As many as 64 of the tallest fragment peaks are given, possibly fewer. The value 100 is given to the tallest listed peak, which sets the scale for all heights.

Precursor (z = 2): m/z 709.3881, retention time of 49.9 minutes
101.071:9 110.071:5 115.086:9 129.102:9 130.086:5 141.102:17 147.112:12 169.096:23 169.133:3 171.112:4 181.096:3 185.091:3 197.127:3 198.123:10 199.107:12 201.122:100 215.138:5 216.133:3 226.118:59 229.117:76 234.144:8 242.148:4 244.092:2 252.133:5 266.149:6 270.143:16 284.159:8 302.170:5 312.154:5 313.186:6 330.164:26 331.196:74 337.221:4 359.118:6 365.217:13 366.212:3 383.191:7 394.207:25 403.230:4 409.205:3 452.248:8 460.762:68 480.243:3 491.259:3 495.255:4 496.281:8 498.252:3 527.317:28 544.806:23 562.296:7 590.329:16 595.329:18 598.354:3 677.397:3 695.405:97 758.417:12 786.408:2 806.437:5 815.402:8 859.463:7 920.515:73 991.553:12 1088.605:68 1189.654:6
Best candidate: DITPAPQPAPVPSK, almost certain
PTMs: none
Formula: C64H104N16O20
Error: +0.3 ppm
Matched intensity: 93%
Protein match: Calpastatin (cast, A0A671UB59)
Order not shown by the fragments: D1-I2, P6-Q7, P10-V11
Fragment matches:
ion	m/z
imm Q	101.071
y1-H2O	129.102
y1-NH3	130.086
internal-PA-CO	141.102
y1	147.112
internal-PA	169.096
internal-PV-CO	169.133
internal-TP-CO	171.112
internal-TP-H2O	181.096
internal-PS	185.091
internal-PV	197.127
internal-PQ-CO	198.123
internal-TP	199.107
a2	201.122
internal-IT	215.138
y2-H2O	216.133
internal-PQ	226.118
b2	229.117
y2	234.144
internal-TPA-H2O	252.133
internal-PAP	266.149
internal-TPA	270.143
internal-VPS	284.159
a3	302.170
b3-H2O	312.154
y3-H2O	313.186
b3	330.164
y3	331.196
internal-PAPV	365.217
internal-PAPQ	394.207
y8-H2O^2	403.230
b4-H2O	409.205
y9-NH3^2	452.248
y9^2	460.762
b5-H2O	480.243
internal-PAPQP	491.259
y10^2	496.281
b5	498.252
y5	527.317
y11^2	544.806
internal-PAPQPA	562.296
internal-PQPAPV	590.329
y12^2	595.329
y6	598.354
y7-H2O	677.397
y7	695.405
y8-NH3	806.437
y9	920.515
y10	991.553
y11	1088.605
y12	1189.654

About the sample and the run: Species sampled: Sparus aurata. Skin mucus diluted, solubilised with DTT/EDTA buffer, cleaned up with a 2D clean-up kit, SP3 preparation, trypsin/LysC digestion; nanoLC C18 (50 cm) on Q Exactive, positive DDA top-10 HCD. Recorded for this sample: material: skin mucus; treatment: hypoxia. Enzymatic digestion was performed using trypsin. Acquired on Q Exactive.